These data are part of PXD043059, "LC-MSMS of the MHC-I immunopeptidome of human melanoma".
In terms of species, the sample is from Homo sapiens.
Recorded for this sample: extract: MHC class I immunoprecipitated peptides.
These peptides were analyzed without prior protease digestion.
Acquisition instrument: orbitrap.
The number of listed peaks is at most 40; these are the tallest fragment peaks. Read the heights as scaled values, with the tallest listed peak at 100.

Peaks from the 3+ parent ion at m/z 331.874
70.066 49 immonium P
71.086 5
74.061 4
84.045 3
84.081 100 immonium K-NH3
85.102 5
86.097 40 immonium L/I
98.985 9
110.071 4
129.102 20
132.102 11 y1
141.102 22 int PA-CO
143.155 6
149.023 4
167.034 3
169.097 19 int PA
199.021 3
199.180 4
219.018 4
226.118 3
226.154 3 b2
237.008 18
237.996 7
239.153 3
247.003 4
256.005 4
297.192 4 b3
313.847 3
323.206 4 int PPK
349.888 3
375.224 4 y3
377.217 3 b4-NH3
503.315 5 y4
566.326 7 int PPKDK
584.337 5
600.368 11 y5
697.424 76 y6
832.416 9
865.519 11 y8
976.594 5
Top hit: KPAPPKDKL [very strong, 99%]
Mods: none
Chemical formula: C46H80N12O12
Share of listed intensity explained: 73%
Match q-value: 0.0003
Protein match: Coiled-coil domain-containing protein 92 (CCDC92, Q53HC0)
Protein's organism: Homo sapiens
Residues the ladder does not order: D7-K8